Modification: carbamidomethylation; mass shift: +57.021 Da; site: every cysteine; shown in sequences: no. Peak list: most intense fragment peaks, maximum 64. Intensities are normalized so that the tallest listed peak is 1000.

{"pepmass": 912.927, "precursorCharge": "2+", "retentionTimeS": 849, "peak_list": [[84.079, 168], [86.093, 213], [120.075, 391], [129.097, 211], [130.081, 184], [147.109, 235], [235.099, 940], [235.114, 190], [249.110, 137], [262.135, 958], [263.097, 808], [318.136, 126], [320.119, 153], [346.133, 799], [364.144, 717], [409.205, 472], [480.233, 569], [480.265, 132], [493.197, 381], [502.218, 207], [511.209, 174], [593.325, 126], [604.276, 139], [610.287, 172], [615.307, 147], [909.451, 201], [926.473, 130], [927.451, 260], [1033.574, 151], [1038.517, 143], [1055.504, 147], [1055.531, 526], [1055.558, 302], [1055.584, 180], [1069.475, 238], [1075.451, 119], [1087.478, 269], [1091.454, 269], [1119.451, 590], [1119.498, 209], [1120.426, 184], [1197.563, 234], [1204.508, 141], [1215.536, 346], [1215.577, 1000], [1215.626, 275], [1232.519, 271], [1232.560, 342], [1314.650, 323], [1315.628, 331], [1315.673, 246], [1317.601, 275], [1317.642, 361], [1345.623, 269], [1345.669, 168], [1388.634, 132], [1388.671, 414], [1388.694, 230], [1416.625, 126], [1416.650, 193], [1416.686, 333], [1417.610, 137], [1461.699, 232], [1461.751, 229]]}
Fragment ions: 262.135: y2 +DK; 409.205: y3 +F; 480.233: y4 +A; 593.325: y5 +I; 1055.531: y9; 1215.577: y10 +C; 1314.650: y11 +V; 1461.699: y12 +F; 263.097: b2 +DF; 364.144: b3 +T; 511.209: b4 +F; 610.287: b5 +V; 1119.451: b9; 1232.519: b10 +I; 1345.623: b11 +I; 1416.650: b12 +A; 1038.517: y9-NH3; 1197.563: y10-H2O; 346.133: b3-H2O; 493.197: b4-H2O; 1317.601: a11; 84.079: K-NH3 immonium; 86.093: L/I immonium
Best match: DFTFVCPTEIIAFDK and a sodium ion in place of a proton (+21.982 Da), position not fixed by the fragments - good, 90%
Observed mass: 1823.839 Da

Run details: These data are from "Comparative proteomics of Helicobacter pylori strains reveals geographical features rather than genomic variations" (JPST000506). Bacterial cell lysates digested with trypsin, with phosphopeptide analysis; LC-MS/MS on Q Exactive and TripleTOF 5600 instruments. Recorded for this sample: organism: Helicobacter pylori. The enzyme used for digestion was trypsin.